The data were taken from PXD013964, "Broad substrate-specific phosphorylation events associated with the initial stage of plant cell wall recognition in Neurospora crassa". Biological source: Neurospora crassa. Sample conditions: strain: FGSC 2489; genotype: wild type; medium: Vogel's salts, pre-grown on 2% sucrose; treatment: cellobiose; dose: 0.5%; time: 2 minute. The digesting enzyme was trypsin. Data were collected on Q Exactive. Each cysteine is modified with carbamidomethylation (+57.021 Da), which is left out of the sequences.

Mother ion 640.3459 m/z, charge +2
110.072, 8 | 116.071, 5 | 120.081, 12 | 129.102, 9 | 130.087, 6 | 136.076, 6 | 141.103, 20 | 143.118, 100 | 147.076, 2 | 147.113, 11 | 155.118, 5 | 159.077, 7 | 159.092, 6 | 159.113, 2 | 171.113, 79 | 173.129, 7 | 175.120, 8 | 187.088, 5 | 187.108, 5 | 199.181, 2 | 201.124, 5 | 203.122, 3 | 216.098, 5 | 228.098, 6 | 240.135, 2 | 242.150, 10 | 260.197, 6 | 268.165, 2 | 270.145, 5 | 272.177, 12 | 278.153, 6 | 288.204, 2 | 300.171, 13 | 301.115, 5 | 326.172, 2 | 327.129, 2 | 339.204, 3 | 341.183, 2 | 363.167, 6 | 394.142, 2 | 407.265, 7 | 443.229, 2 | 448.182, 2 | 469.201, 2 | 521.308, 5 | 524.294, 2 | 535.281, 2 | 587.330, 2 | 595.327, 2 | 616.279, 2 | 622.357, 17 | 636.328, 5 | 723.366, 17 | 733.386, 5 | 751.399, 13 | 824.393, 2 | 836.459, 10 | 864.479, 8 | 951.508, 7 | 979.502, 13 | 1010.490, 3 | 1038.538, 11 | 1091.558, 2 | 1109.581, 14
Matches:
- AVASSLETNFLK (99%)
Formula: C57H94N14O19
Explained intensity: 62%
Backbone bonds with an ion: 10 of 11
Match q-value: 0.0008
Organism: Neurospora crassa
Observed mass: 1278.677 Da
Residues the ladder does not order: A1-V2
Interpreted peaks:
  147.113 y1+
  260.197 y2+
  407.265 y3+
  521.308 y4+
  622.357 y5+
  751.399 y6+
  864.479 y7+
  951.508 y8+
  1038.538 y9+
  1109.581 y10+
  171.113 b2+
  242.150 b3+
  129.102 y1-H2O+
  130.087 y1-NH3+
  733.386 y6-H2O+
  143.118 a2+
  159.077 AS internal
  173.129 SL-CO internal
  201.124 SL internal
  216.098 TN internal
  363.167 TNF internal
  120.081 Imm-F